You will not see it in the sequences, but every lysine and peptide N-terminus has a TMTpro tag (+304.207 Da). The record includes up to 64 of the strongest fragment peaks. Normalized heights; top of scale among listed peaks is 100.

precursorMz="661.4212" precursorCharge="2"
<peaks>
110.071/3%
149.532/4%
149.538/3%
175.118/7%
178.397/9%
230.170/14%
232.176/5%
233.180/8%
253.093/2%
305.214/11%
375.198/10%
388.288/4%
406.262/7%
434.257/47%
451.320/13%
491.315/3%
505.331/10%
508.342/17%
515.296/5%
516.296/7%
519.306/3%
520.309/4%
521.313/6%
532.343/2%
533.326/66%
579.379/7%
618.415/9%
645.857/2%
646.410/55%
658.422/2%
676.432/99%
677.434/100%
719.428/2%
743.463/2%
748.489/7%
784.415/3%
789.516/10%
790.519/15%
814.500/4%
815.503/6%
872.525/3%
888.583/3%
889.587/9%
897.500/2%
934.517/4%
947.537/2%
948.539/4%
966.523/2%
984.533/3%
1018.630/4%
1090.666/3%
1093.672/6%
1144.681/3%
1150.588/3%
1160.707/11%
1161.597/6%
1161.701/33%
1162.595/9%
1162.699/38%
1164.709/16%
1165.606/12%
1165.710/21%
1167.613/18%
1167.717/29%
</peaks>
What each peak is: y1 = 451.320, y2 = 508.342, y3 = 579.379, y4 = 676.432, y5 = 789.516, y6 = 888.583, b1 = 434.257, b2 = 533.326, b3 = 646.410, b4 = 743.463, b5 = 814.500, y2-NH3 = 491.315, y4-H2O = 658.422, a1 = 406.262, a2 = 505.331, a3 = 618.415, intact tag = 305.214
Suggested sequence: EVIPAGK, probability 0.99
Modified residues: only the fixed ones | Elemental formula: C48[13C]14H106N10[15N]4O16 | Organism: Saccharomyces cerevisiae | Order taken from the database: none

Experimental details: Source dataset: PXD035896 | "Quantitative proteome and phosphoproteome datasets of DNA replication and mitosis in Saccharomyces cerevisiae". organism=Saccharomyces cerevisiae. Digestion was done with trypsin. Fragmented by HCD.